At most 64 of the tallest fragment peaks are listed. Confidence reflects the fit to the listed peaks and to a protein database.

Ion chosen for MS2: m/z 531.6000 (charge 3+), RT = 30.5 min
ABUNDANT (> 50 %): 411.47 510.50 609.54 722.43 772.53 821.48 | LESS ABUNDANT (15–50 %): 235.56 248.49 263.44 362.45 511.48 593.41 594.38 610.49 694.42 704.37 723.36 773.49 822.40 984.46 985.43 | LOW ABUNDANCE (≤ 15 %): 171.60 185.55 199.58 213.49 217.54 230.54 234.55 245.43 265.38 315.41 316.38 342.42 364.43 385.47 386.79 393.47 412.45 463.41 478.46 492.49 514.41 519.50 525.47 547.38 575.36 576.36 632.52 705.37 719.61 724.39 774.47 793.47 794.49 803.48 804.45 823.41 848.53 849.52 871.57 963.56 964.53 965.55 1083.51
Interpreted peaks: {"248.49": "y2", "510.50": "y4", "609.54": "y5", "772.53": "y6", "386.79": "y6(2+)", "871.57": "y7", "315.41": "b3", "478.46": "b4", "593.41": "b5", "722.43": "b6", "821.48": "b7", "984.46": "b8", "1083.51": "b9", "575.36": "b5-18", "803.48": "b7-18", "411.47": "b7(2+) or y3", "704.37": "y11(2+) or b6-18", "511.48": "y4 isotope", "594.38": "b5 isotope", "610.49": "y5 isotope", "723.36": "b6 isotope", "773.49": "y6 isotope", "822.40": "b7 isotope", "985.43": "b8 isotope"}
Proposed sequence: KGEYDEVYVVYTK
Conf.: firm
Molecular formula: C74H109N15O24
Mass error: +0.7 ppm
Explained intensity: 71%
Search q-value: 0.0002
Measured neutral mass: 1591.778 Da
Residues whose order the peaks leave open: K1-E3, V10-Y11, T12-K13

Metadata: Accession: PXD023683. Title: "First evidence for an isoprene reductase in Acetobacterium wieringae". Sample details: organism: enrichment culture (Acetobacterium wieringae and Comamonas sp.); material: cells; medium: H2/bicarbonate minimal medium; treatment: no isoprene; time: 10 days. Proteins were proteolysed with trypsin. Fragmentation by HCD; spectra measured on Orbitrap Fusion Lumos. Fragment m/z values are accurate only to about 0.5.